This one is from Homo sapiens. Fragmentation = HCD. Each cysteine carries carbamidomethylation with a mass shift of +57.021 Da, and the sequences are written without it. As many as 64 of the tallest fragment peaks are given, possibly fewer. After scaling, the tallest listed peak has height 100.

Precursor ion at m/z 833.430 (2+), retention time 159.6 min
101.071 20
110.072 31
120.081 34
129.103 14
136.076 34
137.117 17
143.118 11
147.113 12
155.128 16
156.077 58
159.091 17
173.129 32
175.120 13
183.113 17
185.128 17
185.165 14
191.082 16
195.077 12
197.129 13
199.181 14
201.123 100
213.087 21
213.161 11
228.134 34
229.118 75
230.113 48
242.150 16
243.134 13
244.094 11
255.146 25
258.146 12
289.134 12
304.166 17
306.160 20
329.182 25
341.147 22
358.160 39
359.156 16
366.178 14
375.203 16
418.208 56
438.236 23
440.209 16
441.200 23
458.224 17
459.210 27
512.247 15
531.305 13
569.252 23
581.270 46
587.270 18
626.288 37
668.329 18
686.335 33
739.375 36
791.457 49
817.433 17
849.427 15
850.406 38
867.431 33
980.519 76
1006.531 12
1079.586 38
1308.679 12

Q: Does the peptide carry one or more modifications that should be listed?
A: Nope.

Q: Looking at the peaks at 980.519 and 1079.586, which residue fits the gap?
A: The residue matching the gap of 99.067 is valine (V), residue mass 99.068.

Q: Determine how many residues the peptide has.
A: 14 residues in total.

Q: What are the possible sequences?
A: DLETQVIQLNEQVH (very strong)

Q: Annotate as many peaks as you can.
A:
156.077  y1
255.146  y2
512.247  y4
626.288  y5
739.375  y6
867.431  y7
980.519  y8
1079.586  y9
1308.679  y11
229.118  b2
358.160  b3
459.210  b4
587.270  b5
686.335  b6
366.178  y3-NH3
849.427  y7-H2O
850.406  y7-NH3
441.200  b4-H2O
569.252  b5-H2O
668.329  b6-H2O
201.123  a2
185.165  VI-CO internal
213.161  VI internal
228.134  QV internal
230.113  TQ internal
242.150  IQ internal
243.134  LE internal
244.094  NE internal
329.182  TQV internal
341.147  ETQ-H2O internal
359.156  ETQ internal
458.224  ETQV internal
101.071  imm. Q
110.072  imm. H

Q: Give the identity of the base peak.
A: Ion: a2. m/z: 201.123. Corresponds to the first 2 residues (DL), charge 1+, minus CO.